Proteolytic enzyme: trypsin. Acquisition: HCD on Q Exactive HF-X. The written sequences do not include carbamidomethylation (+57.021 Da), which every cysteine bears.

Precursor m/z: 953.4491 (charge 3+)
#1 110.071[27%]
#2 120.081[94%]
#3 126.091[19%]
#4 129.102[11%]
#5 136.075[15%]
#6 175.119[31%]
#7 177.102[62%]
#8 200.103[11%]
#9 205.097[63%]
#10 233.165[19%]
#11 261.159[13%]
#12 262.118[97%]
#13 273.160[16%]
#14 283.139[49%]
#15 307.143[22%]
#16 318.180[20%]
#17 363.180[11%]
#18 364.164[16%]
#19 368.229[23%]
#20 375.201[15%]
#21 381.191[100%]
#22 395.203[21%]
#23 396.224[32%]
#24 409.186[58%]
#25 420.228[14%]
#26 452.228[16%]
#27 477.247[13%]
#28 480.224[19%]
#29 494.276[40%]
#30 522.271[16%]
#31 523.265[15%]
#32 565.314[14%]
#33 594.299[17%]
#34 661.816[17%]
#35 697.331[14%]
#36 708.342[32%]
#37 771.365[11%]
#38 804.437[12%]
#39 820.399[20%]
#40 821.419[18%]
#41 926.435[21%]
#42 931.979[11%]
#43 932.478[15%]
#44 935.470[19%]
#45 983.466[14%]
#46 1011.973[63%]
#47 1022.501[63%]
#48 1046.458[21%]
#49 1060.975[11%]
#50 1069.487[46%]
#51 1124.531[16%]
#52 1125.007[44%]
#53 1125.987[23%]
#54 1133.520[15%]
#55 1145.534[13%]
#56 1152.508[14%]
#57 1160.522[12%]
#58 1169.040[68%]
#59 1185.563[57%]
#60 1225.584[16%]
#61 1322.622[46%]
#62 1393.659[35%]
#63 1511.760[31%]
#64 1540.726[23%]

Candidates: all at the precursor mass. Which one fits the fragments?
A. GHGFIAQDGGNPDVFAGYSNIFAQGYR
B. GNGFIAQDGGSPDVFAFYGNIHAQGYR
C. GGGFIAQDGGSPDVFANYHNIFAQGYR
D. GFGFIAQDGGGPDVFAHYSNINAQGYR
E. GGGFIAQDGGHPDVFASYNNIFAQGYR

Candidate D, GFGFIAQDGGGPDVFAHYSNINAQGYR.

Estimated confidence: 0.99
What each peak is: {"a_4": 381.19, "b_3": 262.12, "imm(F)": 120.08, "y_22++": 1169.04, "b_2": 205.10, "y_9": 1022.50, "y_19++": 1011.97, "a_2": 177.10, "b_4": 409.19, "y_10": 1185.56, "y_20++": 1069.49, "y_11": 1322.62, "y_21-NH3++": 1125.01, "a_5": 494.28, "y_12": 1393.66, "y_6": 708.34, "y_1": 175.12, "imm(H)": 110.07, "y_13": 1540.73, "y_3": 395.20, "y_16++": 926.44, "y_14++": 820.40, "int. GFI": 318.18, "y_8": 935.47, "int. FI-CO": 233.17, "y_7": 821.42, "y_5": 594.30, "y_11++": 661.82, "y_23++": 1225.58, "b_5": 522.27, "imm(Y)": 136.08, "y_4": 523.27, "y_21++": 1133.52, "y_18++": 983.47, "y_12++": 697.33, "int. FI": 261.16, "y_22-NH3++": 1160.52, "y_20-NH3++": 1060.98, "int. AQ": 200.10}